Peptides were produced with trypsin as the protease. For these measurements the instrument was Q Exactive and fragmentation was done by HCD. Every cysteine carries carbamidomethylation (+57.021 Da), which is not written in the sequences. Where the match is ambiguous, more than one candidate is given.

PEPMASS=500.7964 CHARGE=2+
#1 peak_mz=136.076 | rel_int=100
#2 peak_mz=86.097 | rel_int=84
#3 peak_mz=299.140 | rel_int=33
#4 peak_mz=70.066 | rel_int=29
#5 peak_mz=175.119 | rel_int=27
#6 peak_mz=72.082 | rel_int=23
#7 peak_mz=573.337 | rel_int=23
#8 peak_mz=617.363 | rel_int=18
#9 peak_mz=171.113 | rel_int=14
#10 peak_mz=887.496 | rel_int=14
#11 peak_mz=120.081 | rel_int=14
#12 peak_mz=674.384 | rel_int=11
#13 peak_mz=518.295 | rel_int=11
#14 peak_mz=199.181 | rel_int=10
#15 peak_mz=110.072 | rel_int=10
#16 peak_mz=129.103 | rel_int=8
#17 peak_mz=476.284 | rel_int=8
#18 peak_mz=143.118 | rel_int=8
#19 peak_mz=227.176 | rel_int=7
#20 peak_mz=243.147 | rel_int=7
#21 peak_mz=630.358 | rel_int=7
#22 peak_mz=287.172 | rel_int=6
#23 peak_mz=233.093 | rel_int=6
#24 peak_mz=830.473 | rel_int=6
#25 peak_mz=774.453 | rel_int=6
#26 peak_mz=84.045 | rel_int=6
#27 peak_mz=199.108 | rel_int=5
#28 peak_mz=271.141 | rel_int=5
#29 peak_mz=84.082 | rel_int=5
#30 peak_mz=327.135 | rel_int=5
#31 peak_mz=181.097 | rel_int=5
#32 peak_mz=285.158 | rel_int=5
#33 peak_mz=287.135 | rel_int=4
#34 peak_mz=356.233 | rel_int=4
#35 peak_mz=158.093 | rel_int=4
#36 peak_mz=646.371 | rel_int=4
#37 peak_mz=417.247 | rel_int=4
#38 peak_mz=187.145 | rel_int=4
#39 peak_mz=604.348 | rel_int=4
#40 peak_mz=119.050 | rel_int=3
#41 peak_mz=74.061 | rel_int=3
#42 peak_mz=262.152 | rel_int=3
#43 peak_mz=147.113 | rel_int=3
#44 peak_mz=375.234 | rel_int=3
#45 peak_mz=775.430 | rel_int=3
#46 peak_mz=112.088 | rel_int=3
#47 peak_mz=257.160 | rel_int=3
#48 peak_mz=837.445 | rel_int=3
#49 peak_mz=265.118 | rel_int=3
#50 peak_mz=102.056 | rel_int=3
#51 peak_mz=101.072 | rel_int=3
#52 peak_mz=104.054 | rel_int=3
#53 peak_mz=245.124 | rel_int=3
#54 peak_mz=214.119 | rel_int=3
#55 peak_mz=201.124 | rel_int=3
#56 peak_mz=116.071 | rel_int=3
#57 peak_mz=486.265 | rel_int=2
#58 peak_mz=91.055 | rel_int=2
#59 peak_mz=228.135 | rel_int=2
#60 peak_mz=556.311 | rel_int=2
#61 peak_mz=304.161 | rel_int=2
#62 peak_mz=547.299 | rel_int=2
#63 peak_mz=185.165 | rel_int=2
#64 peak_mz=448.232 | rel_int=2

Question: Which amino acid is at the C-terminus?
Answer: R = arginine.

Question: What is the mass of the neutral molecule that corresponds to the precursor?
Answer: The calculation (m/z − 1.00728) × 2 returns 999.578 Da.

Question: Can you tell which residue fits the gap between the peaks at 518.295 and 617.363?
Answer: They sit 99.068 apart, and that matches valine (V) (residue mass 99.068).

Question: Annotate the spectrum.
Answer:
175.12	y1
304.16	y2
417.25	y3
518.30	y4
617.36	y5
830.47	y8
887.50	y9
171.11	b2
228.14	b3
285.16	b4
158.09	y1-17
287.14	y2-17
143.12	a2
257.16	a4
214.12	internal-GGV
271.14	internal-GGGV
72.08	imm(V)
74.06	imm(T)
84.05	imm(E-18)
86.10	imm(L/I)
102.06	imm(E)
112.09	imm(R-17)

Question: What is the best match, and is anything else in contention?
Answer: {"LGGGVVTIER": "99%"}

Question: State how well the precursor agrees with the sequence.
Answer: Against the calculated m/z of 500.7929, the error is +6.9 ppm.